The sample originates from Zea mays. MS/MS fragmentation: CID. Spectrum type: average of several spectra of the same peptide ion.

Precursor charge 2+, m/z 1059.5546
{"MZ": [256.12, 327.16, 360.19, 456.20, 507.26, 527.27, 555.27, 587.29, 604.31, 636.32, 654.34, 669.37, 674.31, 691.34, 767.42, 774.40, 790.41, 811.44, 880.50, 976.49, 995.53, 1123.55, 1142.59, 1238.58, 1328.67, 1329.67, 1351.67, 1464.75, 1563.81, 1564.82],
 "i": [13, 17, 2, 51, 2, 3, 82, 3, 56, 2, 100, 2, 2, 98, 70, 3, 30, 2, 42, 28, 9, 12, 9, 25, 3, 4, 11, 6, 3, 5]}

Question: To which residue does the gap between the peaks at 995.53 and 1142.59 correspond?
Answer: Gap: 147.06 | Match: phenylalanine (F) | Residue mass: 147.07

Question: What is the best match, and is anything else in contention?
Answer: (+42.01)-AAAAEVVLLDFWVSPFGQR - 99%

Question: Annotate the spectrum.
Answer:
360.19	y3
507.26	y4
604.31	y5
691.34	y6
790.41	y7
976.49	y8
1123.55	y9
1238.58	y10
1351.67	y11
1464.75	y12
1563.81	y13
256.12	b3
327.16	b4
456.20	b5
555.27	b6
654.34	b7
767.42	b8
880.50	b9
995.53	b10
1142.59	b11
1328.67	b12
587.29	y5-NH3
674.31	y6-NH3
527.27	a6
1329.67	b12+i
1564.82	y13+i